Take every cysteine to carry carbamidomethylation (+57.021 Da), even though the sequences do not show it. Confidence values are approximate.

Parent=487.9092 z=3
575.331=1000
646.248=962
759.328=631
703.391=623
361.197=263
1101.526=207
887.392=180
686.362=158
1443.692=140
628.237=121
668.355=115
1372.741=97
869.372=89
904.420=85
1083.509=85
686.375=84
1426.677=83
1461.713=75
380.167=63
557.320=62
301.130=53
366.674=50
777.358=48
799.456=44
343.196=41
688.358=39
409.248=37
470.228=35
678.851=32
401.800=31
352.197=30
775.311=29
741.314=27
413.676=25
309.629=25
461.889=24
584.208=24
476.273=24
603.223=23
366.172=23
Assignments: y(2)+ 361.197, y(3)+ 575.331, y(4)+ 703.391, y(4)++ 352.197, b(2)+ 301.130, b(5)+ 646.248, b(6)+ 759.328, b(6)++ 380.167, b(7)+ 887.392, b(8)+ 1101.526, y(3)-H2O+ 557.320, y(4)-NH3+ 686.362, y(5)-NH3+ 799.456, b(5)-H2O+ 628.237, b(6)-H2O+ 741.314, b(7)-H2O+ 869.372, b(8)-H2O+ 1083.509, p+ 1461.713, internal QK(hib) 343.196
First choice: YHDTELQK(hib)WR, fairly high
Calculated mass: 1460.7048 Da
Matched intensity: 81%
Bond coverage: 5 of 9
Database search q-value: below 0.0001
From protein: Protein Aster-B (Gramd1b, Q80TI0)
Location: 688-697
Neutral mass: 1460.706 Da
Order not fixed by the main ion series: Y1-H2, D3-E5, W9-R10

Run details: The biological material was derived from Mus musculus. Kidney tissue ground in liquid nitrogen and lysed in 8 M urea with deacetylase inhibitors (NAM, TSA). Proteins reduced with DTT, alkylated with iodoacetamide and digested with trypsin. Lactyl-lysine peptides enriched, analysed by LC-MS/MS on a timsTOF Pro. Recorded for this sample: material: kidney. Proteins were proteolysed with trypsin. Source instrument: timsTOF Pro. Fragment m/z values are singly charged equivalents where a charge could be assigned, and as recorded otherwise.